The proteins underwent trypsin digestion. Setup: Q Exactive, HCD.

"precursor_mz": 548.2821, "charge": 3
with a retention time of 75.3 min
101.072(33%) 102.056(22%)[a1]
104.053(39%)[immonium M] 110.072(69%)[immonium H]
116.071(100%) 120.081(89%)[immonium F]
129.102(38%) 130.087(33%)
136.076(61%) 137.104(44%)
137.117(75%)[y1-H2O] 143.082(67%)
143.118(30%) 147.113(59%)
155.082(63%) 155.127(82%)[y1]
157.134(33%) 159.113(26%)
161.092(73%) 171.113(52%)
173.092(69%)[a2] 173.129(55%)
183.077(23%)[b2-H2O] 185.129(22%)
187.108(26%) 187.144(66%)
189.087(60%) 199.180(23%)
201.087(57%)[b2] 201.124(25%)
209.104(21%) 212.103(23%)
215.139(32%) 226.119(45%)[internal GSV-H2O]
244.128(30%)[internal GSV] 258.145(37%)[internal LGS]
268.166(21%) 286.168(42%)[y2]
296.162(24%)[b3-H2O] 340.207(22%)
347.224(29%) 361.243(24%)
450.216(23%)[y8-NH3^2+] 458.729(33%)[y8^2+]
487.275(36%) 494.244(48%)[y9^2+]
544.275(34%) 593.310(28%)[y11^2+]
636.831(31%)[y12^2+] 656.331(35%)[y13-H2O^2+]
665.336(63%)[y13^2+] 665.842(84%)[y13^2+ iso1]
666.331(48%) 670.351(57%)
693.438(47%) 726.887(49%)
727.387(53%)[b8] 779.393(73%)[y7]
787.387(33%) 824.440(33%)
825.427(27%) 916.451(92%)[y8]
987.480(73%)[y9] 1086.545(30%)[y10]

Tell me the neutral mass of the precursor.
Applying (m/z − 1.00728) × 3 yields 1641.824 Da.

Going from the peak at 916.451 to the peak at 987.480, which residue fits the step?
Observed 71.029, residue mass 71.037, matched to alanine (A).

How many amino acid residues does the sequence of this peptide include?
Peptide length = 16 residues.

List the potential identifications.
EALGSVVAHSTFSAMK[Label:13C(6)15N(2)]
Estimated confidence: 99%
Alternatives: none close

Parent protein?
Sulfotransferase 2B1 (SULT2B1, O00204), residues 235 to 250.

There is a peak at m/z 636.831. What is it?
m/z: 636.831 | Ion: y12^2+ | Description: the last 12 residues (SVVAHSTFSAMK), charge 2+